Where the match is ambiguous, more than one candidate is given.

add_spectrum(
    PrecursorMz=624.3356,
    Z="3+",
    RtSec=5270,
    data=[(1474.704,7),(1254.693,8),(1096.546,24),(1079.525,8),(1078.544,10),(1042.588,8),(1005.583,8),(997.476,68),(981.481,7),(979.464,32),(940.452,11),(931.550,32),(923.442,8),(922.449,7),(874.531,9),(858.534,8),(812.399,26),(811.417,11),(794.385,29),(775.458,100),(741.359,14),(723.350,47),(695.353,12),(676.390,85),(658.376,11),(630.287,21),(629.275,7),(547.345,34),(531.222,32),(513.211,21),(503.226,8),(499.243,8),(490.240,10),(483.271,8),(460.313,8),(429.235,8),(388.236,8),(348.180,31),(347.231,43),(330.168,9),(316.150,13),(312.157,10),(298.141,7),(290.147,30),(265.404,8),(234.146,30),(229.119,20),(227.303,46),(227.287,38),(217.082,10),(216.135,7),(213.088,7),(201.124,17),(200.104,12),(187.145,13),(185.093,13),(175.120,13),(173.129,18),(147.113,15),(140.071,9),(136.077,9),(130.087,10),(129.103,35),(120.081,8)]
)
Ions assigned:
- y1 +K, 147.113
- y2 +S, 234.146
- y3 +L, 347.231
- y4 +I, 460.313
- y5 +S, 547.345
- y6 +E, 676.390
- y7 +V, 775.458
- y7^2, 388.236
- y8 +V, 874.531
- y9 +G, 931.550
- b4, 531.222
- b6 +PI, 741.359
- b7 +A, 812.399
- b8 +Q, 940.452
- b9 +G, 997.476
- b9^2, 499.243
- b10 +V, 1096.546
- y1-18, 129.103
- y1-17, 130.087
- y2-18, 216.135
- y6-18, 658.376
- y10-17, 1042.588
- b2-18, 213.088
- b4-18, 513.211
- b6-18, 723.350
- b7-18, 794.385
- b8-18, 922.449
- b9-18, 979.464
- b9-18^2, 490.240
- b10-18, 1078.544
- b10-17, 1079.525
- a4, 503.226
- internal SI-28, 173.129
- internal AQ, 200.104
- internal SI, 201.124
- internal ES, 217.082
- internal VE, 229.119
- internal VES-18, 298.141
- internal ESI-18, 312.157
- internal VES, 316.150
- internal ESI, 330.168
- internal VESI, 429.235
- immonium Y, 136.077
Match: ETYHPIAQGVVESILSK
Conf.: 99%
Modifications: none
Chemical formula: C84H135N21O27
Explained intensity: 75%
Bond coverage: 12 of 16
Observed mass: 1869.985 Da

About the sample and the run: Sample from Arabidopsis thaliana. Sample conditions: strain: Col-0; material: seedlings, 7-day-old; extract: streptavidin pull-down of biotinylated proteins, on-bead trypsin digest. Proteins were proteolysed with trypsin. These are HCD spectra acquired on Orbitrap Exploris 480.